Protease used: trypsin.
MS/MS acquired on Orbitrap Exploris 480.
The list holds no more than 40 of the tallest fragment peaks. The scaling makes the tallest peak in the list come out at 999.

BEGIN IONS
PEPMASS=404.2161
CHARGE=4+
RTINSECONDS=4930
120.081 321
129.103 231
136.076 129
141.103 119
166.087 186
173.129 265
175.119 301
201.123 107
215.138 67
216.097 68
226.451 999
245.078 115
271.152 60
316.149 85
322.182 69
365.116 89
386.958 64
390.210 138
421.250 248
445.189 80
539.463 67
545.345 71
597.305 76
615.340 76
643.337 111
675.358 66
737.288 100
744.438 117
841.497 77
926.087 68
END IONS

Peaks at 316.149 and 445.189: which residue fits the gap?
The gap amounts to 129.040; the matching residue is glutamate (E) at residue mass 129.043.

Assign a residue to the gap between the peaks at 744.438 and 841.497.
With a residue mass of 97.053, proline (P) matches the gap of 97.059.

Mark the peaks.
  175.12 y1+ +R
  545.35 y4+ +ELK
  744.44 y6+ +AQ
  841.50 y7+ +P
  421.25 y7++
  201.12 b2+ +SL
  316.15 b3+ +D
  445.19 b4+ +E
  173.13 a2+

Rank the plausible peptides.
SLDEISQPAQELKR
P(correct): 99%
Runners-up: none

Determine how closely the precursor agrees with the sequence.
Theory gives m/z 404.2178; the error is then -4.2 ppm.